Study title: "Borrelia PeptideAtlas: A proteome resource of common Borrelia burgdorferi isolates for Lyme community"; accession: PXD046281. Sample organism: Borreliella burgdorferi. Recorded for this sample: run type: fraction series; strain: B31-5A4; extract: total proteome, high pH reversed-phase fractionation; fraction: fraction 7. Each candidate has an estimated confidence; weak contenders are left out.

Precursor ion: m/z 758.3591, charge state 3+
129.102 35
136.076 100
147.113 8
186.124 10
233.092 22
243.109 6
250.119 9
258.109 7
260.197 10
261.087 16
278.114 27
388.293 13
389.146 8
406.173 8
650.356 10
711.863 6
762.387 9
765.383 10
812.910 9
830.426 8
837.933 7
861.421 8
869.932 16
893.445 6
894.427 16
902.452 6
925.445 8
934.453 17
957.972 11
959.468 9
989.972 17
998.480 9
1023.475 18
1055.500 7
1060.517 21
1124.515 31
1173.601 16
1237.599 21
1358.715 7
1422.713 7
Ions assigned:
y1	147.113
y2	260.197
y3	388.293
y5	650.356
y6	765.383
y7	894.427
y8	1023.475
y9	1124.515
y10	1237.599
y12	1422.713
y12++	711.863
y13++	762.387
y14++	812.910
y15++	869.932
y16++	934.453
y17++	998.480
y18++	1055.500
b2	278.114
b3	406.173
y1-H2O	129.102
y7-CH4SO	830.426
y8-CH4SO	959.468
y9-CH4SO	1060.517
y10-CH4SO	1173.601
y12-CH4SO	1358.715
y15-CH4SO++	837.933
y15-NH3++	861.421
y16-CH4SO++	902.452
y16-H2O++	925.445
y17-NH3++	989.972
b2-NH3	261.087
b3-NH3	389.146
a2	250.119
internal GK	186.124
internal NQ	243.109
internal QE	258.109
Imm-Y	136.076
Sequence: YNQENTTGKLTEEDM(+15.99)DKLK
Posterior probability: 99%
Mods: oxidation on M15
Elemental formula: C94H153N25O38S